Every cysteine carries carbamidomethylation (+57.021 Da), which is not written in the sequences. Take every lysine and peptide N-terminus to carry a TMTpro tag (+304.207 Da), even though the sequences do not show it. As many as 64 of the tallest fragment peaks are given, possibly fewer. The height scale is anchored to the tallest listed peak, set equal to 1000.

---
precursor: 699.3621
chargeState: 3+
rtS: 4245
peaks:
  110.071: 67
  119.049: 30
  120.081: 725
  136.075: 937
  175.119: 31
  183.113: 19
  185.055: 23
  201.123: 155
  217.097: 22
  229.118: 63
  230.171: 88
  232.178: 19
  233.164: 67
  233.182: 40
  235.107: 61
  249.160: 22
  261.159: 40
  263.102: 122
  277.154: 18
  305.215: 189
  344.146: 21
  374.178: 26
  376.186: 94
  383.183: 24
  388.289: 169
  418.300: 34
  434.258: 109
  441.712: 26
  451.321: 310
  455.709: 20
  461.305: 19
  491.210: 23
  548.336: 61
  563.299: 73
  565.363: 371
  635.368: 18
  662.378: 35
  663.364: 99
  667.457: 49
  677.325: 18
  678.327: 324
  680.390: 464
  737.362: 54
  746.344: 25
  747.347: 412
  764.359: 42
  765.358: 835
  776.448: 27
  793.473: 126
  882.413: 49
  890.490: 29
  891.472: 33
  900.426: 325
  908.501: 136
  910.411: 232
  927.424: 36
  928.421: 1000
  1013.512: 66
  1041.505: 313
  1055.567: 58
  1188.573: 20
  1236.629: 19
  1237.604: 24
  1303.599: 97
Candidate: EEDSYLFDLDNK (confidence 99%)
Mods: only the fixed ones | Mass error: +1.8 ppm | Matched intensity: 90% | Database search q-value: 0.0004 | Protein match: Histone-lysine N-methyltransferase EHMT1 (EHMT1, Q9H9B1) | Taxon: Homo sapiens | Observed mass: 2095.064 Da
Fragment ions: y1 at 451.321 | y2 at 565.363 | y3 at 680.390 | y4 at 793.473 | y5 at 908.501 | y6 at 1055.567 | b1 at 434.258 | b2 at 563.299 | b3 at 678.327 | b4 at 765.358 | b5 at 928.421 | b6 at 1041.505 | b7 at 1188.573 | b8 at 1303.599 | y2-NH3 at 548.336 | y3-H2O at 662.378 | y3-NH3 at 663.364 | y4-NH3 at 776.448 | y5-H2O at 890.490 | y5-NH3 at 891.472 | b4-H2O at 747.347 | b5-H2O at 910.411 | a4 at 737.362 | a5 at 900.426 | a6 at 1013.512 | int DL-CO at 201.123 | int DL at 229.118 | int LF-CO at 233.164 | int FD-CO at 235.107 | int YL-CO at 249.160 | int LF at 261.159 | int FD at 263.102 | int YL at 277.154 | int DLD at 344.146 | int LFD at 376.186 | int FDLD at 491.210 | immonium F at 120.081 | immonium Y at 136.075 | intact tag at 305.215

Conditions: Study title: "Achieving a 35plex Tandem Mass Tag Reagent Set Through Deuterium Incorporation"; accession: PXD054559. The material is from Homo sapiens. The proteins had been digested by trypsin. Fragmentation used: HCD.